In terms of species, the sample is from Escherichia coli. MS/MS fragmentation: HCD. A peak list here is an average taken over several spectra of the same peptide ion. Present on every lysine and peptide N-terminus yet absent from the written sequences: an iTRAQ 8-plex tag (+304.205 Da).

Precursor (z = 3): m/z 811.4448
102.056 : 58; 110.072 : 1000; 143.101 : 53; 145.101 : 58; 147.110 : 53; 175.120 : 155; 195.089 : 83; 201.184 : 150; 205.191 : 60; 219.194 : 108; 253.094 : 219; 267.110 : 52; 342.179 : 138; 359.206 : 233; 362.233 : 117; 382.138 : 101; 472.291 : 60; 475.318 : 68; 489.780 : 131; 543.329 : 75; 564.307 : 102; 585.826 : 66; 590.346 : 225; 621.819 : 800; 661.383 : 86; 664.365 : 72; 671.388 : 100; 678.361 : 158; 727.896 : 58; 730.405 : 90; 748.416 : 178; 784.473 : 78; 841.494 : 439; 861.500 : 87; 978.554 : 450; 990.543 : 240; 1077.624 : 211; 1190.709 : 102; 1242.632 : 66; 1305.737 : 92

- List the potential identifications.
  - GLDASIEHDIVHGLQALPSR (0.99)

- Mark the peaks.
  immonium E 102.056; immonium H 110.072; y_1 175.120; internal HG 195.089; internal HD 253.094; internal EH 267.110; y_3-NH3 342.179; y_3 359.206; b_1 362.233; internal EHD 382.138; y_4 472.291; b_2 475.318; y_9^2 489.780; y_5 543.329; b_8^2 564.307; b_3 590.346; b_9^2 621.819; b_4 661.383; y_6 671.388; b_10^2 678.361; b_11^2 727.896; b_5-H2O 730.405; b_5 748.416; y_7 784.473; y_8 841.494; b_6 861.500; y_9 978.554; b_7 990.543; y_10 1077.624; y_11 1190.709; b_9 1242.632; y_12 1305.737

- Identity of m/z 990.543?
  The ion at m/z 990.543 is b_7, corresponding to the first 7 residues (GLDASIE), charge 1+.

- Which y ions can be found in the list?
  y1, y3, y4, y5, y6, y7, y8, y9, y10, y11 and y12.

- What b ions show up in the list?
  b1, b2, b3, b4, b5, b6, b7, b8, b9, b10 and b11.